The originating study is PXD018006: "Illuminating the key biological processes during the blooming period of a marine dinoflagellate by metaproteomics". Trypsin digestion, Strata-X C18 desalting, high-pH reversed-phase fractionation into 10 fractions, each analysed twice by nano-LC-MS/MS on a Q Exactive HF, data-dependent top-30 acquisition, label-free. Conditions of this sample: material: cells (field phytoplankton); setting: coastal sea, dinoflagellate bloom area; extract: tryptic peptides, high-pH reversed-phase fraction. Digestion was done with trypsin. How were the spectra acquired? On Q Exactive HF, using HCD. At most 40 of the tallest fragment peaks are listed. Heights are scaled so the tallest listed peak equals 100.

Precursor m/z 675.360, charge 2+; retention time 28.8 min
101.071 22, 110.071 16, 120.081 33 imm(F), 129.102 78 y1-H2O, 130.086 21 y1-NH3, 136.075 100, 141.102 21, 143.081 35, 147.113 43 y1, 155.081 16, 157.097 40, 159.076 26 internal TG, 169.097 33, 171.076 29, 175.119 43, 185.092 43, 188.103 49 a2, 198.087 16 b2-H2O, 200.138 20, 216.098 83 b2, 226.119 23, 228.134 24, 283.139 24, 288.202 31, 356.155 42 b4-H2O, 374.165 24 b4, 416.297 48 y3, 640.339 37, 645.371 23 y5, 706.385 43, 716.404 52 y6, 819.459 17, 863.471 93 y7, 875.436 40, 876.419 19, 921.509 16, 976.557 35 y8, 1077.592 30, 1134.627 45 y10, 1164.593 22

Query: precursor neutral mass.
Evaluating 2 × (m/z − 1.00728) gives 1348.705 Da.

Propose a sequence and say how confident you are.
NTGTLFANDLRK (confident, 99%)